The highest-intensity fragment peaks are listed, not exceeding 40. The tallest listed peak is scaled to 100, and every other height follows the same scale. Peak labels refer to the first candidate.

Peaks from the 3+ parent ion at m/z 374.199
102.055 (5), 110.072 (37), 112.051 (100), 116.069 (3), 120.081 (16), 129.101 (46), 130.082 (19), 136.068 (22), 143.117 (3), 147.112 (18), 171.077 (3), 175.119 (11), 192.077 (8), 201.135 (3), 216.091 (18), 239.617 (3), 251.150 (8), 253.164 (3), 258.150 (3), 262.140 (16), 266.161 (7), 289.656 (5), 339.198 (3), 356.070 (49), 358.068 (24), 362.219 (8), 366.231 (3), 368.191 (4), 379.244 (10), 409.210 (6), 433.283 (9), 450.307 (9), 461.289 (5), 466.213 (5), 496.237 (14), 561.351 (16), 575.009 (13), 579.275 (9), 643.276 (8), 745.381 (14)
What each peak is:
129.10: y1-H2O
110.07: H immonium
147.11: y1
120.08: F immonium
561.35: b5-CH4SO
262.14: y2
496.24: y4
379.24: b3
579.28: y5-CH4SO
362.22: b3-NH3
643.28: y5
266.16: b2
409.21: y3
461.29: b4-NH3
368.19: precursor-H2O³⁺
239.62: y4-H2O²⁺
Rank 1: KHLVM(ox)SFDK, probability 99%
PTMs: oxidation on M5 | Calculated mass: 1119.5747 Da | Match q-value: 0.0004 | Neutral mass: 1119.575 Da | Order taken from the database: K1-H2

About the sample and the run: Peptides were generated by digestion with trypsin.